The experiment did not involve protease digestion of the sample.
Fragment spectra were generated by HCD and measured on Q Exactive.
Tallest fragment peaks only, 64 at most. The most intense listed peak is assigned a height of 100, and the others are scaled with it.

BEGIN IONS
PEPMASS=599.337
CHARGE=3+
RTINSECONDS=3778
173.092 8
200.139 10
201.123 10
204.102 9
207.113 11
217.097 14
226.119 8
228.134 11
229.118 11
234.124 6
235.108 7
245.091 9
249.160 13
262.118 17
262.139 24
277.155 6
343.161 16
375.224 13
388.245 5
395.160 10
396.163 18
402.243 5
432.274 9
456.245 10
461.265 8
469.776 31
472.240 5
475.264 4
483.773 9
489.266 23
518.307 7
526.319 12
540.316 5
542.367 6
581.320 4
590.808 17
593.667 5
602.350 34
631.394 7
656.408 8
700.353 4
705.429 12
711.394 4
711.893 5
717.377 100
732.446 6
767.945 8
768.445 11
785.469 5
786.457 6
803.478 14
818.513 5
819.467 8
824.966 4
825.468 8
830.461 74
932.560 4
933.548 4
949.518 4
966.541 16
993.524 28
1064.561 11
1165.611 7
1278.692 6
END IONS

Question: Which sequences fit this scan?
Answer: FNKKLTAYLDLNLDK
ID confidence: 99%

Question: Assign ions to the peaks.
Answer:
| m/z | ion |
|---|---|
| 173.092 | int(TA) |
| 200.139 | int(LN-CO) |
| 201.123 | int(LD-CO) |
| 207.113 | int(AY-CO) |
| 228.134 | int(LN) |
| 229.118 | int(LD) |
| 234.124 | a2 |
| 235.108 | int(AY) |
| 245.091 | b2-NH3 |
| 249.160 | int(YL-CO) |
| 262.118 | b2 |
| 262.139 | y2 |
| 277.155 | int(YL) |
| 343.161 | int(DLN) |
| 375.224 | y3 |
| 402.243 | b7^2 |
| 456.245 | int(LDLN) |
| 472.240 | y4-NH3 |
| 475.264 | b8-NH3^2 |
| 483.773 | b8^2 |
| 489.266 | y4 |
| 518.307 | b4 |
| 540.316 | b9^2 |
| 593.667 | parent-NH3^3 |
| 602.350 | y5 |
| 631.394 | b5 |
| 700.353 | y6-NH3 |
| 711.394 | b12^2 |
| 711.893 | b12^2+i |
| 717.377 | y6 |
| 732.446 | b6 |
| 785.469 | b7-H2O |
| 786.457 | b7-NH3 |
| 803.478 | b7 |
| 824.966 | y14^2 |
| 825.468 | y14^2+i |
| 830.461 | y7 |
| 949.518 | b8-NH3 |
| 966.541 | b8 |
| 993.524 | y8 |
| 1064.561 | y9 |
| 1165.611 | y10 |
| 1278.692 | y11 |

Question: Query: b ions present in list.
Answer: b2, b4, b5, b6, b7, b8, b9 and b12.